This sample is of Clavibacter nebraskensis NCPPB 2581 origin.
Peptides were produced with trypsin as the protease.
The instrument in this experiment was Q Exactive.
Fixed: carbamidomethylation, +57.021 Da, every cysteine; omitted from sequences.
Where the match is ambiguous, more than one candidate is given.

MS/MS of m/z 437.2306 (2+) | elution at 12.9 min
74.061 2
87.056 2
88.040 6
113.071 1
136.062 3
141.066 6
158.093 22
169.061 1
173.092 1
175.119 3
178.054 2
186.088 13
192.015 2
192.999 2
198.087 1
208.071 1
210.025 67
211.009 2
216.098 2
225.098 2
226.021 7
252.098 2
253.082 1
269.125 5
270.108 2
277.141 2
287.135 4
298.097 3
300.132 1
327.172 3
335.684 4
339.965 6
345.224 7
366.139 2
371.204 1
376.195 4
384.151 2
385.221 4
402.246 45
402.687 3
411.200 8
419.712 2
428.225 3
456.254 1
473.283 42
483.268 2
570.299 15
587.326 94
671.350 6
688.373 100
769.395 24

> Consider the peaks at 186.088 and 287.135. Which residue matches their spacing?
The gap is 101.047, which matches threonine (T), residue mass 101.048.

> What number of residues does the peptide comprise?
It has 9 residues.

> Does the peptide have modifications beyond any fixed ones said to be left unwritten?
No reportable modification.

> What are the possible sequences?
NATNAGGLR
Assignment confidence: 99%

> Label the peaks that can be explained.
175.12 y1, 345.22 y3, 402.25 y4, 473.28 y5, 587.33 y6, 688.37 y7, 186.09 b2, 287.14 b3, 385.22 y4-NH3, 456.25 y5-NH3, 570.30 y6-NH3, 671.35 y7-NH3, 335.68 y7-H2O^2, 371.20 y8-H2O^2, 169.06 b2-NH3, 269.13 b3-H2O, 270.11 b3-NH3, 384.15 b4-NH3, 87.06 a1, 158.09 a2, 428.23 p-H2O^2, 173.09 int. AT, 198.09 int. TN-H2O, 216.10 int. TN, 300.13 int. NAGG, 74.06 imm(T)

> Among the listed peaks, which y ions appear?
y1, y3, y4, y5, y6 and y7.